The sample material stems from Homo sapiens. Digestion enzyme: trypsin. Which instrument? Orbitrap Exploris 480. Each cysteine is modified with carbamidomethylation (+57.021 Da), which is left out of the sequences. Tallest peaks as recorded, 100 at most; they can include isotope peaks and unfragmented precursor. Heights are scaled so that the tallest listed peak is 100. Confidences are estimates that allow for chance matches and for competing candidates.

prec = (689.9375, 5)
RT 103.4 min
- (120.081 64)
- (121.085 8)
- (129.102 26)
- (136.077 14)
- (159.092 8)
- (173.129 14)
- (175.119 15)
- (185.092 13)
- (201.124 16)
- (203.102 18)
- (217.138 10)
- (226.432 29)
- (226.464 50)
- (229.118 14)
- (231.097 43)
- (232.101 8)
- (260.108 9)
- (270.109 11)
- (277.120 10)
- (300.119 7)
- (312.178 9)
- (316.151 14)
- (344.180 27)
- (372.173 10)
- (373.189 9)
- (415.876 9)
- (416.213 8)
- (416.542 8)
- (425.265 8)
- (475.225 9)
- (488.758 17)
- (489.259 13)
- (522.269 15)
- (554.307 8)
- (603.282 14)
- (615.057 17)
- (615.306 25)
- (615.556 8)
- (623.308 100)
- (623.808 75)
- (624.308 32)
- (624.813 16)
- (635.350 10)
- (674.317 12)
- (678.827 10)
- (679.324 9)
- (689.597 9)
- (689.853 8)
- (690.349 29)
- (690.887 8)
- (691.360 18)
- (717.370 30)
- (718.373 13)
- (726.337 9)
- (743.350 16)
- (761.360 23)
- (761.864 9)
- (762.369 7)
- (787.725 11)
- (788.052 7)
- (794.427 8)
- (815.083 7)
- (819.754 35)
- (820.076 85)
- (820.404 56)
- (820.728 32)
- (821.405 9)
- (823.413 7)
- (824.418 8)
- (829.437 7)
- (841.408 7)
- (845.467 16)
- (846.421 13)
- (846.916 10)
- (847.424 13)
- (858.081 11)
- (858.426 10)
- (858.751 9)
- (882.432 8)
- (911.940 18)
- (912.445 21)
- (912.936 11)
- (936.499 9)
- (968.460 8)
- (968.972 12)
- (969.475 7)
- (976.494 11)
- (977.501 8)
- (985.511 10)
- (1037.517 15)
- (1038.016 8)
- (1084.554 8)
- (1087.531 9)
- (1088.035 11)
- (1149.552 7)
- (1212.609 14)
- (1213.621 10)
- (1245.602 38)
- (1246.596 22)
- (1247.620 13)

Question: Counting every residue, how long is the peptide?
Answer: 30 amino acid residues.

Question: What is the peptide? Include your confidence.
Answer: TELMQASLDPSVTHLMGLFEPGDMKYEIHR, 0.99

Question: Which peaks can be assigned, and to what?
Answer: 175.119 y1, 312.178 y2, 425.265 y3, 554.307 y4, 717.370 y5, 845.467 y6, 976.494 y7, 488.758 y7++, 1245.602 y10, 623.308 y10++, 415.876 y10+++, 846.421 y14++, 911.940 y15++, 968.460 y16++, 1087.531 y18++, 819.754 y21+++, 858.081 y22+++, 231.097 b2, 344.180 b3, 475.225 b4, 603.282 b5, 674.317 b6, 761.360 b7, 1149.552 b21++, 678.827 y11-H2O++, 743.350 b7-H2O, 203.102 a2, 173.129 int(SL-CO), 185.092 int(PS), 201.124 int(SL), 229.118 int(LD), 260.108 int(MQ), 270.109 int(PGD), 277.120 int(FE), 300.119 int(DPS), 316.151 int(SLD), 373.189 int(LMQ), 522.269 int(PSVTH), 635.350 int(PSVTHL), 120.081 imm(F), 136.077 imm(Y), 121.085 imm(F) 13C, 232.101 b2 13C, 416.213 y10+++ 13C, 489.259 y7++ 13C, 623.808 y10++ 13C, 624.308 y10++ 13C2, 624.813 y10++ 13C3, 679.324 y11-H2O++ 13C, 718.373 y5 13C, 762.369 b7 13C, 846.916 y14++ 13C, 847.424 y14++ 13C2, 912.445 y15++ 13C, 977.501 y7 13C, 1088.035 y18++ 13C, 1246.596 y10 13C

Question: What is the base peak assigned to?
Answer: The peak at m/z 623.308 is the ion y10++, which here means the last 10 residues (PGDMKYEIHR), charge 2+.

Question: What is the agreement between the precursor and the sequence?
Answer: Theoretical m/z 689.9376; mass error -0.1 ppm.

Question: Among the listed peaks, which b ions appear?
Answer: b2, b3, b4, b5, b6, b7 and b21.

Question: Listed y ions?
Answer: y1, y2, y3, y4, y5, y6, y7, y10, y14, y15, y16, y18, y21 and y22.